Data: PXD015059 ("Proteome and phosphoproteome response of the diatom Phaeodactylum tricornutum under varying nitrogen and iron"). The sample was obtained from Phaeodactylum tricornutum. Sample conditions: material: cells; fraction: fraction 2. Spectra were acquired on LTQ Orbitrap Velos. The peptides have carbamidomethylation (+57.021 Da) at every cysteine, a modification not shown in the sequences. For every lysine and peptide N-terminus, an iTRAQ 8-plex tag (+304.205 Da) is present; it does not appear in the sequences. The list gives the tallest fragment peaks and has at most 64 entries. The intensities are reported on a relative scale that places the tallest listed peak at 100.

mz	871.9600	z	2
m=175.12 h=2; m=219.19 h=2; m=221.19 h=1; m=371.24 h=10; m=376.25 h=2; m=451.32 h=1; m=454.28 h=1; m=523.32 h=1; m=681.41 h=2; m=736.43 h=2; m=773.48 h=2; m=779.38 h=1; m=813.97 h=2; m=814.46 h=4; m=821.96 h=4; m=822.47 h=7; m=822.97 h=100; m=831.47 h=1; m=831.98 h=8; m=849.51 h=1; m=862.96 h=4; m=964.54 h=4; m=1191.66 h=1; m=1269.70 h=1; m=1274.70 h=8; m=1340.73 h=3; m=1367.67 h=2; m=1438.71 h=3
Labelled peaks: 175.12: y1, 371.24: y3, 376.25: b1, 454.28: y4-98, 523.32: b2, 681.41: y6-98, 736.43: b4, 779.38: y6, 822.97: precursor-98^2, 849.51: b5, 862.96: precursor-18^2, 964.54: b6, 1191.66: b8, 1269.70: y11-98, 1274.70: b9-98, 1367.67: y11
Matches: {"AFNVLDQVT(ph)PVR": 0.99}
Modified residues: phosphorylation on T9
Error: -0.9 ppm
Observed mass: 1741.905 Da
Order taken from the database: N3-V4, Q7-V8, P10-V11